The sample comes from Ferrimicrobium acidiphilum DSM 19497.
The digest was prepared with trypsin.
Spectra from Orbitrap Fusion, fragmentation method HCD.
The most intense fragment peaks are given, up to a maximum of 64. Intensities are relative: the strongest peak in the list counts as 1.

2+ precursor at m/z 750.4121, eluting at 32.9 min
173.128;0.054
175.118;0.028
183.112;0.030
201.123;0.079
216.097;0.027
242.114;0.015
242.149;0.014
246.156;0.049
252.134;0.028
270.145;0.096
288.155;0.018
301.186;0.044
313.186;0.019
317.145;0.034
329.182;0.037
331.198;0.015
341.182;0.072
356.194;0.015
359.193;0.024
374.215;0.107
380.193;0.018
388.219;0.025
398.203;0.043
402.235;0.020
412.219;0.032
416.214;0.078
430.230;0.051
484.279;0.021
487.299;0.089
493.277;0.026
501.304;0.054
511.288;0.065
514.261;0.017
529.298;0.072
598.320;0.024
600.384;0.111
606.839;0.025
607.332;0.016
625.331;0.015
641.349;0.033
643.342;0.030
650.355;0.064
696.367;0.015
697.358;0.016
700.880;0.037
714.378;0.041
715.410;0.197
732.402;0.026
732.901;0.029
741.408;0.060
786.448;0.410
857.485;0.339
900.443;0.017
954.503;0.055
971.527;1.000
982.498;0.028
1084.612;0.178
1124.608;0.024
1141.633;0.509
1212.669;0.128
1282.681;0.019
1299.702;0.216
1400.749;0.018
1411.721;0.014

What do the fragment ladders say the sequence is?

Neutral mass 1498.810 Da (precursor m/z 750.4121, 2+).

y ladder, starting at 19.018 for water plus a proton, read from the C-terminus:
y1 175.118: +156.100 = R
y2 246.156: +71.038 = A
y3 374.215: +128.059 = Q
y4 487.299: +113.084 = L/I
y5 600.384: +113.085 = L/I
y6 715.410: +115.026 = D
y7 786.448: +71.038 = A
y8 857.485: +71.037 = A
y9 971.527: +114.042 = N
y10 1084.612: +113.085 = L/I
y11 1141.633: +57.021 = G
y12 1212.669: +71.036 = A
y13 1299.702: +87.033 = S
y14 1400.749: +101.047 = T
From the last y ion up to MH+: 99.07 = V

Take a proton (1.007) as the start and read the b series from the N-terminus:
b2 201.123: +200.116 = perhaps L/I + S, or T + V (order unknown)
b3 288.155: +87.032 = S
b4 359.193: +71.038 = A
b5 416.214: +57.021 = G
b6 529.298: +113.084 = L/I
b7 643.342: +114.044 = N
b8 714.378: +71.036 = A
b(n) 900.443: +186.065 = perhaps W, or A + D, or E + G (order unknown)

Peptide matched to the spectrum: VTSAGINAADLLQAR, computed mass 1498.810 Da. Telling L from I takes more than these masses.

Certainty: very strong
Peak labels: 175.118 = y1 | 246.156 = y2 | 374.215 = y3 | 487.299 = y4 | 600.384 = y5 | 715.410 = y6 | 786.448 = y7 | 857.485 = y8 | 971.527 = y9 | 1084.612 = y10 | 1141.633 = y11 | 1212.669 = y12 | 606.839 = y12^2 | 1299.702 = y13 | 650.355 = y13^2 | 1400.749 = y14 | 700.880 = y14^2 | 201.123 = b2 | 288.155 = b3 | 359.193 = b4 | 416.214 = b5 | 529.298 = b6 | 643.342 = b7 | 714.378 = b8 | 900.443 = b10 | 954.503 = y9-NH3 | 1124.608 = y11-NH3 | 598.320 = y12-NH3^2 | 1282.681 = y13-NH3 | 641.349 = y13-H2O^2 | 183.112 = b2-H2O | 270.145 = b3-H2O | 341.182 = b4-H2O | 398.203 = b5-H2O | 511.288 = b6-H2O | 625.331 = b7-H2O | 696.367 = b8-H2O | 697.358 = b8-NH3 | 173.128 = a2 | 331.198 = a4 | 388.219 = a5 | 501.304 = a6 | 741.408 = parent-H2O^2 | 216.097 = int. SAG | 242.149 = int. LQ | 313.186 = int. LQA | 317.145 = int. TSAG | 329.182 = int. SAGI | 356.194 = int. AGIN